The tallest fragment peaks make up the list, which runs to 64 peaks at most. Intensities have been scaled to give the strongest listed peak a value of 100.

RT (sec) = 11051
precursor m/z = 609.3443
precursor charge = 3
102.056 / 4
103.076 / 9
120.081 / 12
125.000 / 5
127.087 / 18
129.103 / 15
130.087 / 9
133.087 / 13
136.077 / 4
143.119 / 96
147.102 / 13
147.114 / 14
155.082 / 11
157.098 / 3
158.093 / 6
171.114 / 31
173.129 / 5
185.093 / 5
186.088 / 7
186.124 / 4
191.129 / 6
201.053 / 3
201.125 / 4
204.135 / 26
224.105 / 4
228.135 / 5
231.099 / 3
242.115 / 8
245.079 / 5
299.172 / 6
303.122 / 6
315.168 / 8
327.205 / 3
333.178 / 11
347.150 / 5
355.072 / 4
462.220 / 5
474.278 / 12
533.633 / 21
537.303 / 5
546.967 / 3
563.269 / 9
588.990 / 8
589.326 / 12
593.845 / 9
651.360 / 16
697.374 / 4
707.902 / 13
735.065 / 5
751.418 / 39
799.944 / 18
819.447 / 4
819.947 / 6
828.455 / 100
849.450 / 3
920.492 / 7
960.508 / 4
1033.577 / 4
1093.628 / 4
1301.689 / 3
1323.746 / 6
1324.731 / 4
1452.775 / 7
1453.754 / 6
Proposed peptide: AVGPSLDLLRQLTEEGK
Estimated probability: 99%
PTMs: none
Formula: C79H136N22O27
Calculated monoisotopic mass: 1824.9945 Da
Mass error: +9.0 ppm
Share of listed intensity explained: 73%
Bond coverage: 13 of 16
Source protein: Protein FAM151A (FAM151A, Q8WW52)
Order taken from the database: A1-V2, R10-L12
Peak identities:
E immonium: 102.056
int. GP-CO: 127.087
y_1-H2O: 129.103
y_1-NH3: 130.087
a_2: 143.119
y_1: 147.114
int. GP: 155.082
int. VG: 157.098
b_2: 171.114
int. SL-CO: 173.129
int. PS: 185.093
y_2-H2O: 186.124
int. SL: 201.125
y_2: 204.135
int. GPS-H2O: 224.105
b_3: 228.135
int. TE: 231.099
int. GPS: 242.115
y_3-H2O: 315.168
y_3: 333.178
y_4: 462.220
y_14+++: 533.633
y_9++: 537.303
y_5: 563.269
y_10++: 593.845
y_11++: 651.360
y_12++: 707.902
y_13++: 751.418
y_14++: 799.944
y_15-H2O++: 819.447
y_15-NH3++: 819.947
y_15++: 828.455
y_8: 960.508

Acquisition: Sample: Homo sapiens. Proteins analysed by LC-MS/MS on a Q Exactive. Recorded for this sample: method: Q Exactive, LC-MS/MS. The proteins were cleaved with trypsin. These are HCD spectra.